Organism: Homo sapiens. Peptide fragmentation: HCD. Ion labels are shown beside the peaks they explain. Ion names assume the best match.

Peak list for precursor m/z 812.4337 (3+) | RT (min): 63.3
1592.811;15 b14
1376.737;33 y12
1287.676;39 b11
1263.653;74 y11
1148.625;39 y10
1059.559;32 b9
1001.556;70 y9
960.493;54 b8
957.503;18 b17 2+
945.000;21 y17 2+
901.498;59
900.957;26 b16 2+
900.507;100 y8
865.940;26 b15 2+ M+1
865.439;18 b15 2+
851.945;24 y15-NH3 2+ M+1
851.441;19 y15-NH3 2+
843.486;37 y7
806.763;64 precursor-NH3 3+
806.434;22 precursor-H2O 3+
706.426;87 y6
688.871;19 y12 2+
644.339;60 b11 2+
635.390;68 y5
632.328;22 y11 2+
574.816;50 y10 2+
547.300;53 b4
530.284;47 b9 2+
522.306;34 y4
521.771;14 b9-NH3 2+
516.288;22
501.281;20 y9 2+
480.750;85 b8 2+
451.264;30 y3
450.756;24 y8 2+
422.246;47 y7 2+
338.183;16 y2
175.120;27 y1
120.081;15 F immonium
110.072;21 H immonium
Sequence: RKFDLGQDVIDFTGHALALYR (almost certain)
Mods: none
Monoisotopic mass: 2434.2757 Da
Mass error: +1.5 ppm
Protein: Rab GDP dissociation inhibitor alpha (GDI1, P31150)
Position in protein: 173-193
Precursor neutral mass: 2434.279 Da